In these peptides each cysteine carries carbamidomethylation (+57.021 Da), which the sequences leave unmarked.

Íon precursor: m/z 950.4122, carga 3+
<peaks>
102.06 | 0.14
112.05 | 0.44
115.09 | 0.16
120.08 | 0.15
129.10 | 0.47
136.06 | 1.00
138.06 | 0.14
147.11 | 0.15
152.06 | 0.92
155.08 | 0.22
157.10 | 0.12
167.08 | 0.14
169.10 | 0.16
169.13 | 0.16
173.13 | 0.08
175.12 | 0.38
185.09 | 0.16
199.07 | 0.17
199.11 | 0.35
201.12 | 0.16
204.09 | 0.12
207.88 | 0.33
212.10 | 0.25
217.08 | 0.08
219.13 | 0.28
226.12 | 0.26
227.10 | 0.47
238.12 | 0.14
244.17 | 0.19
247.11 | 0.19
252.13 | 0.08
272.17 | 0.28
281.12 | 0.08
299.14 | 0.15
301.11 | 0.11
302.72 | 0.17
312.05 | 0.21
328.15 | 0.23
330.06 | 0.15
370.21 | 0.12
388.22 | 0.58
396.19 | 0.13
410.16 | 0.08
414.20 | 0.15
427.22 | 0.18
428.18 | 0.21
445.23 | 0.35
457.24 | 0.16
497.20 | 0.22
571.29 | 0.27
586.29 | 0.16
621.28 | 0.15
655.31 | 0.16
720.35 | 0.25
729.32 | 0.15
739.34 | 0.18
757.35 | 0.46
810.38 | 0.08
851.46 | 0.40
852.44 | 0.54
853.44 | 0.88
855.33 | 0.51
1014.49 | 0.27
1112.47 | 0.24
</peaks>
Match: SSGSLMTASNSTPGGSESVGSIGENS(ph)PSGK (uncertain)
What each peak is:
| m/z | ion |
|---|---|
| 388.22 | y4 |
| 855.33 | y8 |
| 129.10 | y1-18 |
| 757.35 | y8-98 |
| 571.29 | y6-98 |
| 1014.49 | y11-98 |
| 1112.47 | y11 |
| 457.24 | y5-98 |
| 414.20 | b5-18 |
| 147.11 | y1 |
| 102.06 | imm(E) |
| 370.21 | y4-18 |
| 301.11 | b4-18 |

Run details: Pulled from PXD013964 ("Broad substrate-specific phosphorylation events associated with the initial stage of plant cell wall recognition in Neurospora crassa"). The specimen is from Neurospora crassa. Conditions of this sample: strain: FGSC 2489; genotype: wild type; medium: Vogel's salts, pre-grown on 2% sucrose; treatment: D-xylose; dose: 2 mM; time: 2 minute; extract: IMAC phosphopeptide enrichment. Proteins were cut into peptides with trypsin. Mass spectrometer used: Q Exactive.